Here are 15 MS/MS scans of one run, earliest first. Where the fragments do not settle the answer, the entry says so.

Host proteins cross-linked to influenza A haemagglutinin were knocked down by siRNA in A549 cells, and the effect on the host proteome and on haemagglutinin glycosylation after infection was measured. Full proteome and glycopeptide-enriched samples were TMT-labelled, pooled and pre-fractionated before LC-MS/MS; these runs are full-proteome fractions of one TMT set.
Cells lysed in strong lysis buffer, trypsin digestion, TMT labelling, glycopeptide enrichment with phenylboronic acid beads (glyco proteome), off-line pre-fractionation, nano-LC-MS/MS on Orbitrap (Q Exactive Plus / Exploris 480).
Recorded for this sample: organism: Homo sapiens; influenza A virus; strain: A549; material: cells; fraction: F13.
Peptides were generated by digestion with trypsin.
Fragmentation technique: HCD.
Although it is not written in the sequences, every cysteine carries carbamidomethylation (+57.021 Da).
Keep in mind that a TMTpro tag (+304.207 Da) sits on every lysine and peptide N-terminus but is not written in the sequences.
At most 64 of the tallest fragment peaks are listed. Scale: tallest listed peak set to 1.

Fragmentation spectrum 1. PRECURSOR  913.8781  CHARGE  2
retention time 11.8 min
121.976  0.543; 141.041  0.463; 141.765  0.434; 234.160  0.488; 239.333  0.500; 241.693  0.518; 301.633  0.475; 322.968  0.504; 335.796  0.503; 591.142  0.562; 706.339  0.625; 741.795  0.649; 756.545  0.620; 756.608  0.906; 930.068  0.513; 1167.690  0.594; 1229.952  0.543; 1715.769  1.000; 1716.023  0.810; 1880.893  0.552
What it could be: not identified

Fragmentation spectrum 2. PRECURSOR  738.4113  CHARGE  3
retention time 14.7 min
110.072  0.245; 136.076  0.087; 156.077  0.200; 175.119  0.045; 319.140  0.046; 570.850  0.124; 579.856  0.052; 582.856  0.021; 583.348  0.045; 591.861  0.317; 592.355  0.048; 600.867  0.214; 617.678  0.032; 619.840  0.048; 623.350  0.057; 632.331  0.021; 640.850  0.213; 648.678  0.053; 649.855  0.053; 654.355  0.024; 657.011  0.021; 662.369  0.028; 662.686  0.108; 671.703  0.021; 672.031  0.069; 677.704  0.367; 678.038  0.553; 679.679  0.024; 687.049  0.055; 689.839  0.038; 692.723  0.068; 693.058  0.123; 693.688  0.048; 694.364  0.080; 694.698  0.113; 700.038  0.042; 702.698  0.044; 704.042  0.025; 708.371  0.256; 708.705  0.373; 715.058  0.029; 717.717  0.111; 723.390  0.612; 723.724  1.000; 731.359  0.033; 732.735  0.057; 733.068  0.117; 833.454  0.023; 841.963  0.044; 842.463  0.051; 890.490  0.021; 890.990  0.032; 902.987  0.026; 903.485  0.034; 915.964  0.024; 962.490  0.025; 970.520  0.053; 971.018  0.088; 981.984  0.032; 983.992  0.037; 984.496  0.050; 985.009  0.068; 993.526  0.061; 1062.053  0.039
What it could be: no confident match

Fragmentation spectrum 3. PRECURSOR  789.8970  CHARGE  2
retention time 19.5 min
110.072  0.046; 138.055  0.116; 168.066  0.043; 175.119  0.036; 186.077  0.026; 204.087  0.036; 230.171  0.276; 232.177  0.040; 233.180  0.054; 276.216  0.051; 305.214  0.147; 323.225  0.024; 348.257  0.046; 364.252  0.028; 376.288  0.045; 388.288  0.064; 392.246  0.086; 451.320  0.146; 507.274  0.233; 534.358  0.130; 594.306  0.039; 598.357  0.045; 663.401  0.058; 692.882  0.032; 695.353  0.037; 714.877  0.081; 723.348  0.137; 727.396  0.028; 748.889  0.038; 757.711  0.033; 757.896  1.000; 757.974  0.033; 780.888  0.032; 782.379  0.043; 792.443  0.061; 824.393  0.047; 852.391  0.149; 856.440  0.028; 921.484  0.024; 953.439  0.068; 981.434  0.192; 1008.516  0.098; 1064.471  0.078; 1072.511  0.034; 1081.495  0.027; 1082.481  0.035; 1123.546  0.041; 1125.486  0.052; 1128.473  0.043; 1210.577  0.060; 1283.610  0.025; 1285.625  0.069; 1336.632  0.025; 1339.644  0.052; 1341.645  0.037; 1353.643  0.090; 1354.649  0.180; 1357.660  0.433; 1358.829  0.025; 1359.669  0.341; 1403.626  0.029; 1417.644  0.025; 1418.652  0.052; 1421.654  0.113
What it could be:
1. SSEDEEM(+15.99)K	0.70
Fragment annotation:
y1 451.320
y2 598.357
y3 727.396
y4 856.440
b1 392.246
b4 723.348
b5 852.391
b6 981.434
b7 1128.473
y2-64 534.358
y3-64 663.401
y4-64 792.443
y7-64 1123.546
b7-64 1064.471
a1 364.252
a4 695.353
a5 824.393
a6 953.439
precursor-64^2+ 757.896
precursor-18^2+ 780.888
intact tag 305.214

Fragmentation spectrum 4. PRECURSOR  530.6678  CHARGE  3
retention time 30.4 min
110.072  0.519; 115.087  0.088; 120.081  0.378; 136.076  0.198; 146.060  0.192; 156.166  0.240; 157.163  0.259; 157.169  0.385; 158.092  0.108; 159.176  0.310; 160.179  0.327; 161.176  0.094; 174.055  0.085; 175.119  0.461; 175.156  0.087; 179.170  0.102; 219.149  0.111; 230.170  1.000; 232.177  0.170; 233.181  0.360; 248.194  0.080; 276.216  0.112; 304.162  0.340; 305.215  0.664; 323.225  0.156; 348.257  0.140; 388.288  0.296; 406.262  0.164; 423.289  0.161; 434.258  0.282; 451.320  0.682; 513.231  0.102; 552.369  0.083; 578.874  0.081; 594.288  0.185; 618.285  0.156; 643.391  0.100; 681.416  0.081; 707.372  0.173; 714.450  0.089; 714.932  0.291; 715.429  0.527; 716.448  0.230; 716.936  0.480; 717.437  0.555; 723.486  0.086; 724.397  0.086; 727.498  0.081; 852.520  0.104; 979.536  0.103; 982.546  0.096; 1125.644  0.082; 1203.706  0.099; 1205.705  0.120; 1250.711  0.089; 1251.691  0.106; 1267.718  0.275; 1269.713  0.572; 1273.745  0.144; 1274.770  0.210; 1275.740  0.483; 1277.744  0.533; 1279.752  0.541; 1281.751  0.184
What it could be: unidentified

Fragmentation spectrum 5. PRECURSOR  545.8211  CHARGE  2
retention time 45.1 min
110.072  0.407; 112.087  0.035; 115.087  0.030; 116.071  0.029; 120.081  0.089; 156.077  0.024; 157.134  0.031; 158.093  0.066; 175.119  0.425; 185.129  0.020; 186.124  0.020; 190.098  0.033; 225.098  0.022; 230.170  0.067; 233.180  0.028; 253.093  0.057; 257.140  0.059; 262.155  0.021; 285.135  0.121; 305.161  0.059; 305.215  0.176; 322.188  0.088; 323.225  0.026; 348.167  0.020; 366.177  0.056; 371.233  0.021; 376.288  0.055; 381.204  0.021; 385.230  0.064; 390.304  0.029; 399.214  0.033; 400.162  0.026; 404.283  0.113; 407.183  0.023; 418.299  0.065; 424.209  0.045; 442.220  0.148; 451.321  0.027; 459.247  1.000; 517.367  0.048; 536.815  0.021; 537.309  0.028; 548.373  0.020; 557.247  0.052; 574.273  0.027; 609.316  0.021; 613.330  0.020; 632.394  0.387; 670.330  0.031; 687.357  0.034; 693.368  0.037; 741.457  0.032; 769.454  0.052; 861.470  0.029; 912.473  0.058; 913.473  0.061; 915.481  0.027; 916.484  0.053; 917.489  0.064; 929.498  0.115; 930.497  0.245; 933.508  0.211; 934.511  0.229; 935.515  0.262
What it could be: unknown

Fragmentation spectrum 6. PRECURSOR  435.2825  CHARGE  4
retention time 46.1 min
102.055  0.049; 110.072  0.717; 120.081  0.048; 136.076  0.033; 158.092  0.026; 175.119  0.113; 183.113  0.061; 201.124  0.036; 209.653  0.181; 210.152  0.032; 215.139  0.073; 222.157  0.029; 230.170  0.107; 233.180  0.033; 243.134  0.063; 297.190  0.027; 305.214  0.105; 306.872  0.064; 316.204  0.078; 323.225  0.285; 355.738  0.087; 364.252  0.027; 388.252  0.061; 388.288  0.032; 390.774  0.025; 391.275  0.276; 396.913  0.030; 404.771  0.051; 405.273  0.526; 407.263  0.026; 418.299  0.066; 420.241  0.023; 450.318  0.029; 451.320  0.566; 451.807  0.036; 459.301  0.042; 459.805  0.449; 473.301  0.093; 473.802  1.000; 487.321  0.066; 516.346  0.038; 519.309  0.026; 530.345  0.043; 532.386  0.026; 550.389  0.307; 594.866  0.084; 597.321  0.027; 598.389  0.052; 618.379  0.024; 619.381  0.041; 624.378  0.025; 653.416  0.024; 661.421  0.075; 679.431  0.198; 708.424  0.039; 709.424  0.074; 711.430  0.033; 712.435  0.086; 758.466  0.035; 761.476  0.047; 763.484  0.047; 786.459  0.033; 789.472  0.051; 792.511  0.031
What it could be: not identified

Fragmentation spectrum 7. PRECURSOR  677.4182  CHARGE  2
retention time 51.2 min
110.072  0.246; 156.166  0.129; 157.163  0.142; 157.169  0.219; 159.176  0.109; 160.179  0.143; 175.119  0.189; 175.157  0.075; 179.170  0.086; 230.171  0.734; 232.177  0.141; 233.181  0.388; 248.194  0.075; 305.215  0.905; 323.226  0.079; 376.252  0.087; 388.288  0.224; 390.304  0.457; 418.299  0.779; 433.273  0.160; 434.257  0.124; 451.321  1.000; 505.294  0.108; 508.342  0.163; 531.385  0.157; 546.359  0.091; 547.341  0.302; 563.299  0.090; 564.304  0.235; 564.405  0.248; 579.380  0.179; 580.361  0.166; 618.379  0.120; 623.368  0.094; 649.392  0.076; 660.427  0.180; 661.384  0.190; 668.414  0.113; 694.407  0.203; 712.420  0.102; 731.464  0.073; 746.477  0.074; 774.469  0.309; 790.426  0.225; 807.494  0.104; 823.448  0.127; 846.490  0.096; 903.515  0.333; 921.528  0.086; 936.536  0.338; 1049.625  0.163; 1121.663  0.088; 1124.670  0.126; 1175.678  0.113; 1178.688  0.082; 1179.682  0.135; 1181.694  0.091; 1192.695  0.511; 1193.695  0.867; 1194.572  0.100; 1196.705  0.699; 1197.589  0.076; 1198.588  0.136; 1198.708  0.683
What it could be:
1. GALDLEK	0.40
2. AGLEDLK	0.20
3. AAVDLEK	0.10
More than one sequence is compatible with the scan.
Fragment annotation, assuming the first:
y1 451.321
y2 580.361
b2 433.273
b3 546.359
b4 661.384
b5 774.469
b6 903.515
a5 746.477
precursor-18^2+ 668.414
intact tag 305.215

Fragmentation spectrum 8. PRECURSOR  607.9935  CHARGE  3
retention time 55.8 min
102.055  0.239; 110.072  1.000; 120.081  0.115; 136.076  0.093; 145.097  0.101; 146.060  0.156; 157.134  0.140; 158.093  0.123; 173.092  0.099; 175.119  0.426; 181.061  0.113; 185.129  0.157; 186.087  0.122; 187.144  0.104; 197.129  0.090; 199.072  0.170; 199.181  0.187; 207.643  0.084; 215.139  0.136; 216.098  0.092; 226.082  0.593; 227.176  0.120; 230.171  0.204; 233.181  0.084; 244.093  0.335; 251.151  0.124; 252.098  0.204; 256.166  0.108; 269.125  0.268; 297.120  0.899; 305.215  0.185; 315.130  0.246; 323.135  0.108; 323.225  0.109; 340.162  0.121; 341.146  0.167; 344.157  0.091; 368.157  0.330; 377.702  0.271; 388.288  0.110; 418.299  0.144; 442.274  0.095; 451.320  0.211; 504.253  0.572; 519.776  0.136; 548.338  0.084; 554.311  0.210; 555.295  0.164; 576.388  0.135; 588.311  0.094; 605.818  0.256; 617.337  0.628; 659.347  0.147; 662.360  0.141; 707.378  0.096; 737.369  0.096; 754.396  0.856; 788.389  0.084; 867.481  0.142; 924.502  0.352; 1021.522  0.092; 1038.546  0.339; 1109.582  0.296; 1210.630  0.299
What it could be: no peptide assigned

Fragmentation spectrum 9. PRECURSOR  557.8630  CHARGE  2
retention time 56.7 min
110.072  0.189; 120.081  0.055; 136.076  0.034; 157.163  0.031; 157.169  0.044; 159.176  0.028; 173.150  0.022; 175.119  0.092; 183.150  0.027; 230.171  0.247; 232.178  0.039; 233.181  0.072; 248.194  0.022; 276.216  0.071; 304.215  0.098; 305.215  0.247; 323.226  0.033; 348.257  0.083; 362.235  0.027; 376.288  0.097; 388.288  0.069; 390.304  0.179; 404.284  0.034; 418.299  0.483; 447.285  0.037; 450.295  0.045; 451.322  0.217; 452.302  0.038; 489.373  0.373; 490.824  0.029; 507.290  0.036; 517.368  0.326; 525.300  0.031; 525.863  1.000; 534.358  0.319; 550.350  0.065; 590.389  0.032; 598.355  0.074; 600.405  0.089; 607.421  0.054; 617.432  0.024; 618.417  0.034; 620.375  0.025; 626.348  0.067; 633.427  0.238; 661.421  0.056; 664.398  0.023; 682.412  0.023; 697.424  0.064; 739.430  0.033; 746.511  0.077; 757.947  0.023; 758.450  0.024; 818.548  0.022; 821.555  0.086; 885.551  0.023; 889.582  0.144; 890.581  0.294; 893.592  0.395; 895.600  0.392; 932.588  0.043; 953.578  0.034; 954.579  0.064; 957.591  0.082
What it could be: not identified

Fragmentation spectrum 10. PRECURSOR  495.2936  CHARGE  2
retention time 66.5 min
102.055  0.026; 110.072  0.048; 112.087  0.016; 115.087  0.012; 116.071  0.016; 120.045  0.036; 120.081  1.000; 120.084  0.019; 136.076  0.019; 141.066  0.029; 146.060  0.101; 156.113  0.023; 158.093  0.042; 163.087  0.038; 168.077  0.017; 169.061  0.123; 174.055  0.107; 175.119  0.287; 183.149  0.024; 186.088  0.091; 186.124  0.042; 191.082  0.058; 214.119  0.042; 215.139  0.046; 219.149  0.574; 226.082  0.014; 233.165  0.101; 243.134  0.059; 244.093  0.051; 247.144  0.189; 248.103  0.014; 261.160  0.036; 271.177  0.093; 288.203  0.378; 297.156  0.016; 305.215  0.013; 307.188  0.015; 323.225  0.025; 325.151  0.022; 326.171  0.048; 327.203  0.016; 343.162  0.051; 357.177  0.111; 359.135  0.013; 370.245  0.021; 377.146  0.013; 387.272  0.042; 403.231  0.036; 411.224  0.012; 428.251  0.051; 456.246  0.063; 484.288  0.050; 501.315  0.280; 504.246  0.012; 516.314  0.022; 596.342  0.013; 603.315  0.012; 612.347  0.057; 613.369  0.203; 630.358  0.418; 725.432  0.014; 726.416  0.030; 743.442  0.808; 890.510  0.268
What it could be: no confident match

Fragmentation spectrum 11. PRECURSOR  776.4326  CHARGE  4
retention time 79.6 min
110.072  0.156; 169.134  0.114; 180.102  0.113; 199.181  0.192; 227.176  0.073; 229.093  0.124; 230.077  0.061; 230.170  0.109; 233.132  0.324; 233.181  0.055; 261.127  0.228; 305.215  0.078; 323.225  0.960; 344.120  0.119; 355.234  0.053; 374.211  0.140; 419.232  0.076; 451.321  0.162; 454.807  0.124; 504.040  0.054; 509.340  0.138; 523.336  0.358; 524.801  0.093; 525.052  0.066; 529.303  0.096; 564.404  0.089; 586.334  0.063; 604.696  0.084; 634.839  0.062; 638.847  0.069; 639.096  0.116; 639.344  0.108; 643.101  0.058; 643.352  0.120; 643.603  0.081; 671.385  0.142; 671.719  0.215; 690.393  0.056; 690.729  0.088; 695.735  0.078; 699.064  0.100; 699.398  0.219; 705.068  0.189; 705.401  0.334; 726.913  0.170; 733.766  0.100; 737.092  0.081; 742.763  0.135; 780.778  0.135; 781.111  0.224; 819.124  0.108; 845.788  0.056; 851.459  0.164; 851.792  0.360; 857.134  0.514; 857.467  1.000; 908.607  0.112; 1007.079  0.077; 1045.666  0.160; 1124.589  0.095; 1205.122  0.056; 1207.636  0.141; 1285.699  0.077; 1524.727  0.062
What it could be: no reliable match

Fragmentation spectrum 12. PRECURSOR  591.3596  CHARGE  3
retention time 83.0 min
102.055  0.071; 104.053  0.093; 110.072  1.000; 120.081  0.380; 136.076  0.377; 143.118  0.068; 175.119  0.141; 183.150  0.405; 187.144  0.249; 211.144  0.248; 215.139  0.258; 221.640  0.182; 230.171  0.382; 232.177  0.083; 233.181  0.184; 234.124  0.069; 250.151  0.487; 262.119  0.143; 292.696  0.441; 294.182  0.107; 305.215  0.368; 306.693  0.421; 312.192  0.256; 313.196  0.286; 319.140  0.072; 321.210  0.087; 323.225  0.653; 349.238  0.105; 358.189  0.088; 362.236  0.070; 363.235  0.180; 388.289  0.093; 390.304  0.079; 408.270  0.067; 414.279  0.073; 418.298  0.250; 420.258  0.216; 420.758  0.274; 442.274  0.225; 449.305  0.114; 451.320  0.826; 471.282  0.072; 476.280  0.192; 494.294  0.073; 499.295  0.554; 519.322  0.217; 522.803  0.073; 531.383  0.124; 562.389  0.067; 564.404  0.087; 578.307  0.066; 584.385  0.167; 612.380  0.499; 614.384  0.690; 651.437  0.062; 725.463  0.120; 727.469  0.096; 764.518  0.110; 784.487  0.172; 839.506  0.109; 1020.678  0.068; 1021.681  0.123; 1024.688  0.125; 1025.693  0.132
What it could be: no reliable match

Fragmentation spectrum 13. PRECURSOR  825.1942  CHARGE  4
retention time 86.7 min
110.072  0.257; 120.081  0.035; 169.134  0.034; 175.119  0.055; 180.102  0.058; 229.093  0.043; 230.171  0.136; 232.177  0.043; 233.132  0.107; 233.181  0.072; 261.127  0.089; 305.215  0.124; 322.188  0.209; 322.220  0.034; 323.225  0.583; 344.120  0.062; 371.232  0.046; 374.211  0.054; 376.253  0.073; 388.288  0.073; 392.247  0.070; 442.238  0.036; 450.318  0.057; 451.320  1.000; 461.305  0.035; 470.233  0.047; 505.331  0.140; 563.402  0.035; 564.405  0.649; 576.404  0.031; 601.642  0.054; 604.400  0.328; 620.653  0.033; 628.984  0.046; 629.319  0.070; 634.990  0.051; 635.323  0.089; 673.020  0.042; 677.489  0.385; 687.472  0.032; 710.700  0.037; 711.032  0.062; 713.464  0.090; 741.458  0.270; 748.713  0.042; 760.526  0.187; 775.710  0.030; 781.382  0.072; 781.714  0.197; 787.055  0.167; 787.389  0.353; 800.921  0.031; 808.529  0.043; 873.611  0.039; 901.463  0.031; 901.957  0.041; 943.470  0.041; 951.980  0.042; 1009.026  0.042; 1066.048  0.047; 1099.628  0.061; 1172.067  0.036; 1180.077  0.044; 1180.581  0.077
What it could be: none found

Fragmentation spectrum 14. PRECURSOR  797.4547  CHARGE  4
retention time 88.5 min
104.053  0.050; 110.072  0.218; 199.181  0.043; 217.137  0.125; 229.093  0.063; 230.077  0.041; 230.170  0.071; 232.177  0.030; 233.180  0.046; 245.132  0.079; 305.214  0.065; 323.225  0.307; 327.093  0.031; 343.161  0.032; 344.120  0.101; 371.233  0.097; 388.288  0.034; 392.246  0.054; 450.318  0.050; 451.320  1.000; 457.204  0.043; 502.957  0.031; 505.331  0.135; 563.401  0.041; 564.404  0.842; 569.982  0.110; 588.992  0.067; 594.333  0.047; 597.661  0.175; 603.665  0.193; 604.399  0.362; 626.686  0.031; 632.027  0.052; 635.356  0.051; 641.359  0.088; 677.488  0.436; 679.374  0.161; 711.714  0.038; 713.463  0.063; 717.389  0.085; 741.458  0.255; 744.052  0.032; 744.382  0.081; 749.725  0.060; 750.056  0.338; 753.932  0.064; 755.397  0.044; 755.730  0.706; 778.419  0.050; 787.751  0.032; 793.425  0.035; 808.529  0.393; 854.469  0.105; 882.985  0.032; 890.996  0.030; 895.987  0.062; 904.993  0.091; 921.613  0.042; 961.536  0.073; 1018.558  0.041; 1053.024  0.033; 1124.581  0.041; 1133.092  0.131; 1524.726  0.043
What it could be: unassigned

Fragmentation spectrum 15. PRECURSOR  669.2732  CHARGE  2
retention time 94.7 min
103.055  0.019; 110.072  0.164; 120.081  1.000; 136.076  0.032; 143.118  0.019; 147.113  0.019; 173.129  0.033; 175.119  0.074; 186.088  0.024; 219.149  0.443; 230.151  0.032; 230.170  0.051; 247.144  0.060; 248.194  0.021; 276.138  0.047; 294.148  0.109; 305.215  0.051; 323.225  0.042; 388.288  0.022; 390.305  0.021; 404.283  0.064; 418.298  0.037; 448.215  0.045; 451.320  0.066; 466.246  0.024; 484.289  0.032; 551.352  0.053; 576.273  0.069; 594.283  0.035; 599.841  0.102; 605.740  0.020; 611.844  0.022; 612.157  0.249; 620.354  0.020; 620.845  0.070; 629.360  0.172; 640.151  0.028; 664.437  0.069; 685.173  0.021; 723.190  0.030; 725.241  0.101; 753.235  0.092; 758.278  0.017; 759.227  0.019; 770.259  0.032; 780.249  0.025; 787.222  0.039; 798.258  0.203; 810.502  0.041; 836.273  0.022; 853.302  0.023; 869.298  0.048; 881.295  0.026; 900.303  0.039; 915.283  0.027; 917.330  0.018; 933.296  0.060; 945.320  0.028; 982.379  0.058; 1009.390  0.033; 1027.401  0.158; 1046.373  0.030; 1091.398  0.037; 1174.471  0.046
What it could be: unassigned